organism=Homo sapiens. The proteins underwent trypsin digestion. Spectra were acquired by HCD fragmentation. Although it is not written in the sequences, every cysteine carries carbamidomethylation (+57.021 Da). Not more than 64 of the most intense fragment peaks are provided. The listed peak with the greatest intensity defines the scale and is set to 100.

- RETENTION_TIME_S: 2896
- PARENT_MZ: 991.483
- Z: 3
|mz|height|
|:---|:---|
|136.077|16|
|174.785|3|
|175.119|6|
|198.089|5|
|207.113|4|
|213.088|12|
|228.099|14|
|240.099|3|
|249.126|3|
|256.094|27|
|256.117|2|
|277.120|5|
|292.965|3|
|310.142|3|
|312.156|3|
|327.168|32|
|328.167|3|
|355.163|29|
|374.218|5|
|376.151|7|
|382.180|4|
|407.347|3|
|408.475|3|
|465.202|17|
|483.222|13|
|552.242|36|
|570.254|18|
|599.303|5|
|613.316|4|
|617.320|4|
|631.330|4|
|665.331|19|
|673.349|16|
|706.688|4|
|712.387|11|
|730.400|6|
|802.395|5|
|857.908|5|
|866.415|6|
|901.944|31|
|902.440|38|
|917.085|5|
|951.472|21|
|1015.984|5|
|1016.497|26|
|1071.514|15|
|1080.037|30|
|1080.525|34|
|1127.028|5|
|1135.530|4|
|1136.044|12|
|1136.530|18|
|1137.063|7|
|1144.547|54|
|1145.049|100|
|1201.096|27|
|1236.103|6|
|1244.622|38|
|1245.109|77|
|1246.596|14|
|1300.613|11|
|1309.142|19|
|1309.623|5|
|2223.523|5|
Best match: (ac)-SQVQSLEQEVAQEEGTSQALREEAQR, 0.90
Formula: C120H198N38O50 | Theoretical neutral mass: 2971.4119 Da | Intensity explained: 44% | Backbone bonds with an ion: 12 of 25 | Taxon: Homo sapiens | Residues the ladder does not order: S1-Q4, G15-E23, A24-Q25
Peak assignments: 175.119: y1, 240.099: b2-H2O, 374.218: y3, 673.349: y12²⁺, 802.395: y14²⁺, 857.908: y15-NH3²⁺, 866.415: y15²⁺, 901.944: y16²⁺, 902.440: y16²⁺ 13C, 951.472: y17²⁺, 1015.984: y18²⁺, 1071.514: b9, 1080.037: y19²⁺, 1135.530: y20-H2O²⁺, 1136.044: y20-NH3²⁺, 1144.547: y20²⁺, 1145.049: y20²⁺ 13C, 1201.096: y21²⁺, 1236.103: y22-NH3²⁺, 1244.622: y22²⁺